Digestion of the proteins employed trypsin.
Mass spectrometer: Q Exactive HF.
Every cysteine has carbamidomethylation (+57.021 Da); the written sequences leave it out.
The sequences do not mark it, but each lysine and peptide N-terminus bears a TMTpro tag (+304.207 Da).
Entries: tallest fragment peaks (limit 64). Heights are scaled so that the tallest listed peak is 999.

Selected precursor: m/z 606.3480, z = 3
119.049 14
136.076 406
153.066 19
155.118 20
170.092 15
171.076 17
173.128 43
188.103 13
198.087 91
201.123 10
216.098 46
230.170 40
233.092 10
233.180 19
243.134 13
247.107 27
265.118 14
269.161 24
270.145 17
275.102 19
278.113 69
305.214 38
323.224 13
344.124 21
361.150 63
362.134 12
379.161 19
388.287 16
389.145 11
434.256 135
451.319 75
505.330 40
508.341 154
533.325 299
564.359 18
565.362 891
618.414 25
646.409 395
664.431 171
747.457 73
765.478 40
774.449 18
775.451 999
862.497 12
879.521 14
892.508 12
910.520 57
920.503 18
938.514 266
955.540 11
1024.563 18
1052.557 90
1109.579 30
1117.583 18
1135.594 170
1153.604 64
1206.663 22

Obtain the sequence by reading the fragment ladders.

The precursor ion (m/z 606.3480, charge 3+) has a neutral mass of 1816.022 Da.

The y series is read from the C-terminus and starts from water plus a proton (19.018):
y1 451.319: +432.301 = K(+304.21)
y2 508.341: +57.022 = G
y3 565.362: +57.021 = G
y4 664.431: +99.069 = V
y5 765.478: +101.047 = T
y6 879.521: +114.043 = N
Last y ion to MH+: 937.51 = an unassigned stretch

b ladder (N-terminus first), start = proton (1.007):
b1 434.256: +433.249 = E with the terminal +304.21
b2 533.325: +99.069 = V
b3 646.409: +113.084 = L/I
b4 775.451: +129.042 = E
b5 938.514: +163.063 = Y
b6 1052.557: +114.043 = N
b7 1153.604: +101.047 = T

The spectrum matches EVLEYNTVGGK, whose calculated mass is 1816.023 Da. Telling L from I takes more than these masses.

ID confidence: 99%
Explained peaks: 775.451 b4 | 565.362 y3 | 136.076 immonium Y | 646.409 b3 | 533.325 b2 | 938.514 b5 | 664.431 y4 | 1135.594 b7-H2O | 508.341 y2 | 434.256 b1 | 198.087 int NT-H2O | 1052.557 b6 | 451.319 y1 | 747.457 a4 | 278.113 int YN | 1153.604 b7 | 361.150 int YNT-H2O | 910.520 a5 | 216.098 int NT | 173.128 int TV-CO | 765.478 y5 | 505.330 a2 | 305.214 cleaved tag | 618.414 a3 | 379.161 int YNT | 1024.563 a6 | 920.503 b5-H2O | 879.521 y6 | 188.103 int NT-CO | 243.134 int LE | 862.497 y6-NH3 | 201.123 int TV